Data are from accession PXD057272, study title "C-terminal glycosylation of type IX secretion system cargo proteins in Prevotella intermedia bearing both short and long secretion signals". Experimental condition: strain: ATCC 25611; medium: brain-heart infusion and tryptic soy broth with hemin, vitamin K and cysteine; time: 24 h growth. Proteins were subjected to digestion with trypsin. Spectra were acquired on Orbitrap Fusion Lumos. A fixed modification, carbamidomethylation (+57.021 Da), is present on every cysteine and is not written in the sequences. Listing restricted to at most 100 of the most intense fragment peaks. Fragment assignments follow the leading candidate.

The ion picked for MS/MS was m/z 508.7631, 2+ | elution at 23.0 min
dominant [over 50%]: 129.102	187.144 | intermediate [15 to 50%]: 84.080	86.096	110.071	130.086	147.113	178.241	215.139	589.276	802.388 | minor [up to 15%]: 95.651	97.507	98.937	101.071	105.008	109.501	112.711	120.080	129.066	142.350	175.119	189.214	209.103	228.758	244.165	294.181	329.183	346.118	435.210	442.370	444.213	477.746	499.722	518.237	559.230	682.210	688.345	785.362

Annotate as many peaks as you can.
147.113 y(1) +K | 244.165 y(2) +P | 518.237 y(4) +NC | 589.276 y(5) +A | 688.345 y(6) +V | 802.388 y(7) +N | 215.139 b(2) +TL | 329.183 b(3) +N | 129.102 y(1)-H2O | 130.086 y(1)-NH3 | 785.362 y(7)-NH3 | 187.144 a(2) | 346.118 internal-ANC | 84.080 immonium K-NH3 | 86.096 immonium L/I

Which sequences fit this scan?
1. TLNVANCPK | 99%

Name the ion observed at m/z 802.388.
The peak at m/z 802.388 is y(7): the last 7 residues (NVANCPK), charge 1+.

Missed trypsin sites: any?
Missed cleavages: none.

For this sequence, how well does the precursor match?
The deviation from the calculated m/z of 508.7633 is -0.4 ppm.